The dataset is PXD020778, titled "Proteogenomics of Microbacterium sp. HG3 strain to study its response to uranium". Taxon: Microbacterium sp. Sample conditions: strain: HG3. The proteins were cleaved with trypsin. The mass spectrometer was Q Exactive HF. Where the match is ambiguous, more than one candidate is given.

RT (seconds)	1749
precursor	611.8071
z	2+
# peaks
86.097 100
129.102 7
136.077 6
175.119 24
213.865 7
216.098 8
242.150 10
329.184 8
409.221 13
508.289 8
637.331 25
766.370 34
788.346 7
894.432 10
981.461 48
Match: AGLSQEEVAYR (secure)
Molecular formula: C52H83N15O19; Precursor mass error: +0.6 ppm; Explained intensity: 93%; Bond coverage: 7 of 10; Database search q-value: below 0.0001; Neutral mass: 1221.600 Da; Order not shown by the fragments: A1-L3, A9-Y10
Matched peaks: imm. L/I at 86.097, y8 at 981.461, y6 at 766.370, y5 at 637.331, y1 at 175.119, y3 at 409.221, b3 at 242.150, y7 at 894.432, b4 at 329.184, y4 at 508.289, SQ internal at 216.098, imm. Y at 136.077